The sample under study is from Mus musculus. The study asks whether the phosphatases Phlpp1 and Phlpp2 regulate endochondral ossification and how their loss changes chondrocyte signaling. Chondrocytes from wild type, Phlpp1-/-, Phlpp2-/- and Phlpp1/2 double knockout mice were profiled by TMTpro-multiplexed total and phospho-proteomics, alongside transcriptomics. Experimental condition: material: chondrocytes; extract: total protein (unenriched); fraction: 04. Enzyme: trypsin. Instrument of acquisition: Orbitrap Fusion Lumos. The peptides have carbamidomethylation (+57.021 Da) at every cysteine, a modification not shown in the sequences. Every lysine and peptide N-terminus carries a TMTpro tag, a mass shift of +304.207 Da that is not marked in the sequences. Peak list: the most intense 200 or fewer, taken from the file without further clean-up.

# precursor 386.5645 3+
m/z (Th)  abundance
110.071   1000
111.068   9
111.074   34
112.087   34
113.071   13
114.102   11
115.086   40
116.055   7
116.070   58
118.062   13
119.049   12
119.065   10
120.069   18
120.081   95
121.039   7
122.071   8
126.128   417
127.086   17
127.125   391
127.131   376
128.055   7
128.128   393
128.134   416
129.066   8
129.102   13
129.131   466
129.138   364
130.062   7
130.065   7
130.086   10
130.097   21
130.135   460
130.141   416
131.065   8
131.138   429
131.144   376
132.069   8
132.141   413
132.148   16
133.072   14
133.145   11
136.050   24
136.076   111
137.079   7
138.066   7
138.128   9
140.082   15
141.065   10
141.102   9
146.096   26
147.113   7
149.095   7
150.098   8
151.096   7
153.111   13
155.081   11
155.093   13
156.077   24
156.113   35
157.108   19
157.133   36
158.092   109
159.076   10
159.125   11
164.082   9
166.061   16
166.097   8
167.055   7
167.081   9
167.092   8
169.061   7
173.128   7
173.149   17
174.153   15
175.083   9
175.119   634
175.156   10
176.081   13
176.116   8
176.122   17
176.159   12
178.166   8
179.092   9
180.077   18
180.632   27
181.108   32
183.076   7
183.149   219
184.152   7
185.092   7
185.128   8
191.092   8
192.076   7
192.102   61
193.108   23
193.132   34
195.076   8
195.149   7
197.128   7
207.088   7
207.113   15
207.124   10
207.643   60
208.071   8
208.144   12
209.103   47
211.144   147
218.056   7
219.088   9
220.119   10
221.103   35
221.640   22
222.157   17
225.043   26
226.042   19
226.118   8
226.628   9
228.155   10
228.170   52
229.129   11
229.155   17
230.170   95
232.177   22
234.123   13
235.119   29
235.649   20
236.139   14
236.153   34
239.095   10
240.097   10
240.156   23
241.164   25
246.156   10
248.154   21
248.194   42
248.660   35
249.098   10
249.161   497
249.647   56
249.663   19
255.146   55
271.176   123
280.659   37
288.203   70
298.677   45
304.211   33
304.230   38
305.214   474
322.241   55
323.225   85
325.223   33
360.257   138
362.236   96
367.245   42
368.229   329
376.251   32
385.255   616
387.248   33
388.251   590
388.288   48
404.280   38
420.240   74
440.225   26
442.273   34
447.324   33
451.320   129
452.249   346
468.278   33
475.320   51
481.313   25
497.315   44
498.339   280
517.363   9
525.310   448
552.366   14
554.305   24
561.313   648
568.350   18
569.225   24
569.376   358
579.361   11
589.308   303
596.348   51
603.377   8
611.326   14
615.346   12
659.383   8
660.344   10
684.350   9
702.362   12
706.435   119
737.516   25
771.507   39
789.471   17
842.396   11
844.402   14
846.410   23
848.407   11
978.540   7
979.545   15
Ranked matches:
1) M(+15.99)HAIPLR (99%)
Calculated mass: 1156.6711 Da | Source protein: Guanine nucleotide-binding protein subunit beta-4 (Gnb4, P29387) | Protein positions: 90-96 | Species: Mus musculus | Measured neutral mass: 1156.672 Da
Ions assigned: 175.119: y1, 288.203: y2, 193.132: y3 2+, 498.339: y4, 569.376: y5, 706.435: y6, 452.249: b1, 589.308: b2, 660.344: b3, 157.108: y1-H2O, 158.092: y1-NH3, 271.176: y2-NH3, 367.245: y3-H2O, 368.229: y3-NH3, 481.313: y4-NH3, 525.310: b2-CH4SO, 596.348: b3-CH4SO, 561.313: a2, 157.133: internal-AI-CO, 181.108: internal-HA-CO, 183.149: internal-IP-CO, 185.128: internal-AI, 209.103: internal-HA, 211.144: internal-IP, 110.071: imm(H), 112.087: imm(R-NH3), 305.214: tag ion, 126.128: tag reporter, 127.125: tag reporter, 127.131: tag reporter, 128.128: tag reporter, 128.134: tag reporter, 129.131: tag reporter, 129.138: tag reporter, 130.135: tag reporter, 130.141: tag reporter, 131.138: tag reporter, 131.144: tag reporter, 132.141: tag reporter, 132.148: tag reporter, 133.145: tag reporter, 111.074: imm(H) isotope, 184.152: internal-IP-CO isotope